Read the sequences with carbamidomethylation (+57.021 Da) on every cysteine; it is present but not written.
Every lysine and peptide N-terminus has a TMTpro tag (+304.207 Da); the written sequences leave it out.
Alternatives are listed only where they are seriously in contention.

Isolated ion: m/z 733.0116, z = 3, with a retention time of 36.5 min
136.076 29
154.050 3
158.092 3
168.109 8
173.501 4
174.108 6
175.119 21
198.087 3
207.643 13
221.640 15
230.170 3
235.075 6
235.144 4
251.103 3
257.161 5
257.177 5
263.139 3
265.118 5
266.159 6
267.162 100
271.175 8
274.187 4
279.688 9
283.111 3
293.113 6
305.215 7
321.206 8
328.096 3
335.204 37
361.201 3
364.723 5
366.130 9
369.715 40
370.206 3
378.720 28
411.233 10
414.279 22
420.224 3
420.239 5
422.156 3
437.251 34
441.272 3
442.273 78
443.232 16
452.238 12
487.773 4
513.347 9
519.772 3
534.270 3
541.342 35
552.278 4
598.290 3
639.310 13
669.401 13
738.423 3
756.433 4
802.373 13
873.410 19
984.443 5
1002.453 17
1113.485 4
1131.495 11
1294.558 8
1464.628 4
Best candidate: HVQSM[+15.9949]YEEAYSDYVR
Certainty: 99%
Modified residues: oxidation on M5 | Chemical formula: C90[13C]7H142N22[15N]2O32S | Theoretical neutral mass: 2196.0118 Da | Error: +0.5 ppm | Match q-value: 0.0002 | From protein: Tetraspanin-2 (Tspan2, Q9JJW1) | Organism: Rattus norvegicus
Explained peaks:
- immonium Y, 136.076
- y1-17, 158.092
- y1, 175.119
- b1^2, 221.640
- SM[+15.9949] internal, 235.075
- YV-28 internal, 235.144
- YS internal, 251.103
- y2-17, 257.161
- YV internal, 263.139
- YE-28 internal, 265.118
- b2^2, 271.175
- y2, 274.187
- YE internal, 293.113
- tag ion, 305.215
- b3^2, 335.204
- YSD internal, 366.130
- b4-18^2, 369.715
- b4-17^2, 370.206
- b4^2, 378.720
- a1, 414.279
- y3-17, 420.224
- YEE internal, 422.156
- y3, 437.251
- b1, 442.273
- b5-18^2, 443.232
- b5^2, 452.238
- a2, 513.347
- y4-18, 534.270
- b2, 541.342
- y4, 552.278
- b7^2, 598.290
- y5, 639.310
- b3, 669.401
- b4-18, 738.423
- b4, 756.433
- y6, 802.373
- y7, 873.410
- y8-18, 984.443
- y8, 1002.453
- y9-18, 1113.485
- y9, 1131.495
- y10, 1294.558
- y12-64, 1464.628

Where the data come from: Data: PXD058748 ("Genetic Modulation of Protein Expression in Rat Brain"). The origin of the sample is Rattus norvegicus. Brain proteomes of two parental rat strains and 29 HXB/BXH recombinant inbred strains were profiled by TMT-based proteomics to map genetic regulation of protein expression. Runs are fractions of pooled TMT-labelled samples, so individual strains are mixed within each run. Sample conditions: material: whole brain. Peptides were produced with trypsin as the protease. The measurements used Orbitrap Fusion as the mass spectrometer and HCD for fragmentation.